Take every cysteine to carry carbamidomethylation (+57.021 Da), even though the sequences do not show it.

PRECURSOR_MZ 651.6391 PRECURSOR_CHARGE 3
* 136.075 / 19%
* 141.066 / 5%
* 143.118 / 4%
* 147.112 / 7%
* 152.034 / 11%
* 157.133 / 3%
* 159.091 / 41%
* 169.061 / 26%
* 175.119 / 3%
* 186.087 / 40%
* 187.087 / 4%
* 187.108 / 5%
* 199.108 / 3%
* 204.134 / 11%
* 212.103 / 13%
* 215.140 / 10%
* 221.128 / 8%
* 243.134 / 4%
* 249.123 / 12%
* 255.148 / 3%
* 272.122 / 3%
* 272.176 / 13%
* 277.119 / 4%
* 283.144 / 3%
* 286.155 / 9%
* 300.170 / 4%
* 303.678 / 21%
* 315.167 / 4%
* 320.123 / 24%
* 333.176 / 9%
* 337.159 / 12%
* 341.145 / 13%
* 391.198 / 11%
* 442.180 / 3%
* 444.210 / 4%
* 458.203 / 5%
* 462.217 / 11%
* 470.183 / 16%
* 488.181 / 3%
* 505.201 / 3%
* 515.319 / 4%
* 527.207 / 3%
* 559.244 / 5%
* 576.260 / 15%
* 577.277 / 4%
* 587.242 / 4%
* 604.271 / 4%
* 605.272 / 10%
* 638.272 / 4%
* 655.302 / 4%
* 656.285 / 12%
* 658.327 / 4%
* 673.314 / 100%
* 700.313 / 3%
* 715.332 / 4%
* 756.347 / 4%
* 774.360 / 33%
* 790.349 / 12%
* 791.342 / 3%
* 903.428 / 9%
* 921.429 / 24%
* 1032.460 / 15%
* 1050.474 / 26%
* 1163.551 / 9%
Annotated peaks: y(1) +K = 147.11; y(2) +G = 204.13; y(3) +E = 333.18; y(4) +E = 462.22; y(5) +N = 576.26; y(6) +P = 673.31; y(6)++ = 337.16; y(7) +T = 774.36; y(8) +F = 921.43; y(9) +E = 1050.47; y(10) +I = 1163.55; b(2) +GQ = 186.09; b(5) +FGD = 505.20; b(6) +V = 604.27; b(7) +W = 790.35; b(8) +I = 903.43; y(2)-NH3 = 187.11; y(3)-H2O = 315.17; y(4)-H2O = 444.21; y(6)-H2O = 655.30; y(6)-NH3 = 656.29; y(7)-H2O = 756.35; b(2)-NH3 = 169.06; b(5)-NH3 = 488.18; b(6)-NH3 = 587.24; internal-TP = 199.11; internal-PN = 212.10; internal-IE-CO = 215.14; internal-FT-CO = 221.13; internal-IE = 243.13; internal-FT = 249.12; internal-GDV = 272.12; internal-WI-CO = 272.18; internal-EF = 277.12; internal-VW = 286.16; internal-WI = 300.17; internal-FGD = 320.12; internal-PNE = 341.15; internal-GDVW = 458.20; internal-PNEE = 470.18; internal-PNEEG = 527.21; imm. W = 159.09
Ranking: {"GQFGDVWIEFTPNEEGK": 0.99}
Modifications: none | Molecular formula: C89H125N21O29 | Precursor mass error: +0.1 ppm | Bonds covered: 13 of 16 | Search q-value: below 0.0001 | Protein: Elongation factor G (fusA, Q8DVV4) | Organism: Streptococcus mutans | Neutral mass: 1951.895 Da | Order taken from the database: G1-Q2, F3-D5

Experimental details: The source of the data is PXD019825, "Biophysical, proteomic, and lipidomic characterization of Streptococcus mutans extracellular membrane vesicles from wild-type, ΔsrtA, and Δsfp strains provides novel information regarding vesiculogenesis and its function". Sample origin: Streptococcus mutans serotype C. The sample: material: cytoplasmic membrane; medium: Terleckyj defined medium; genotype: wild type. Digestion of the proteins employed trypsin. The mass spectrometer was Q Exactive HF.